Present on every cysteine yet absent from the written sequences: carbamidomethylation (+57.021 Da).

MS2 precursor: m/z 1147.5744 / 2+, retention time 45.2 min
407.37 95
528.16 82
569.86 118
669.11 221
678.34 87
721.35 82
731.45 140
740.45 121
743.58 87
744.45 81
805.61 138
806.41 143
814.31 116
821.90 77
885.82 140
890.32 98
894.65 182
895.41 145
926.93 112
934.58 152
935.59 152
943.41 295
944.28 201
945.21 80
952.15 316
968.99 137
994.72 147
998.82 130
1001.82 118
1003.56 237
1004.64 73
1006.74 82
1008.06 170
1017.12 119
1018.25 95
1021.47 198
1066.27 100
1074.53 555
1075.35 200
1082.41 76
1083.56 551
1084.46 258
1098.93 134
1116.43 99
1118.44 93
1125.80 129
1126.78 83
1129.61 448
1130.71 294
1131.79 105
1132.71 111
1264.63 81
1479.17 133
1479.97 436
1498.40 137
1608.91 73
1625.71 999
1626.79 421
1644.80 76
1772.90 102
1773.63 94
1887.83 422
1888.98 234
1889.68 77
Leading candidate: VYENYPTYDLTERKDFIK [99%]
Calculated mass: 2293.1267 Da; Share of listed intensity explained: 34%; Backbone bonds with an ion: 9 of 17; Taxon: Homo sapiens
What each peak is:
y3	407.37
y6	806.41
y7	935.59
y10	1264.63
y13	1625.71
y15 2+	952.15
b5	669.11
b13	1644.80
b14	1772.90
b15	1887.83
b17 2+	1074.53
y13-NH3	1608.91
y13 M+1	1626.79
b15 M+1	1888.98

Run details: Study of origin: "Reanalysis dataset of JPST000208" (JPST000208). Organism(s): Homo sapiens. Conditions of this sample: material: cultured cells; health: colorectal cancer; mixed cell lines: SW480 (non-metastatic) and SW620 (metastatic). Enzymatic digestion was performed using trypsin. Measured on LTQ Orbitrap Velos. Fragment masses are of low resolution, good to about 0.5 m/z.